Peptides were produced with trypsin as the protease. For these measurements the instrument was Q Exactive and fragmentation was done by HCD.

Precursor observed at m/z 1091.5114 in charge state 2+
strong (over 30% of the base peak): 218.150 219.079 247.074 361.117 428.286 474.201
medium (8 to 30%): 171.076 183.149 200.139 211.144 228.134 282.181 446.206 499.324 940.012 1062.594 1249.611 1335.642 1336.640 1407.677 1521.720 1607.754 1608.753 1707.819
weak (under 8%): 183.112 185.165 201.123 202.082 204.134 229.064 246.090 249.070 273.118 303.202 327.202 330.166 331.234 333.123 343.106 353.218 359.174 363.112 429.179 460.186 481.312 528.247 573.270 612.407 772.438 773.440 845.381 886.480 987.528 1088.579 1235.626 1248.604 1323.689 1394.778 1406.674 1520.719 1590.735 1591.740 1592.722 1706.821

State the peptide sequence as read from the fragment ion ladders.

The precursor's neutral mass is 2181.008 Da, given m/z 1091.5114 and charge 2+.

For the y series, read from the C-terminus and start from water plus a proton (19.018):
y2 218.150: +199.132 = a gap (could be A + K, in either order)
y3 331.234: +113.084 = L/I
y4 428.286: +97.052 = P
y5 499.324: +71.038 = A
y6 612.407: +113.083 = L/I
y7 772.438: +160.031 = C(+57.02)
y8 886.480: +114.042 = N
y9 987.528: +101.048 = T
y10 1088.579: +101.051 = T
y11 1248.604: +160.025 = C(+57.02)
y12 1335.642: +87.038 = S
y13 1406.674: +71.032 = A
y14 1520.719: +114.045 = N
y15 1607.754: +87.035 = S
y16 1706.821: +99.067 = V
From the final y ion to the full peptide (MH+): 475.19 = an unresolved gap

Combined: (475.19 Da)VSNASC(+57.02)TTNC(+57.02)LAPL(199.132 Da). These steps give only the mass of each gap. Mass does not tell L from I, so L stands for either.

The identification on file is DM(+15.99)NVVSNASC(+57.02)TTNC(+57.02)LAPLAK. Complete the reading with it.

475.19 = DM(+15.99)NV (calculated 475.174)
199.132 = AK (calculated 199.132)
Whole peptide: calculated 2180.986 Da, measured 2181.008.

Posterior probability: 90%
Peak annotations:
| m/z | ion |
|---|---|
| 218.150 | y2 |
| 331.234 | y3 |
| 428.286 | y4 |
| 499.324 | y5 |
| 612.407 | y6 |
| 772.438 | y7 |
| 886.480 | y8 |
| 987.528 | y9 |
| 1088.579 | y10 |
| 1248.604 | y11 |
| 1335.642 | y12 |
| 1406.674 | y13 |
| 1520.719 | y14 |
| 1607.754 | y15 |
| 1706.821 | y16 |
| 200.139 | y2-H2O |
| 201.123 | y2-NH3 |
| 1590.735 | y15-NH3 |
| 273.118 | internal SNA |
| 282.181 | internal LAP |
| 353.218 | internal APLA |
| 1591.740 | y15-NH3 isotope |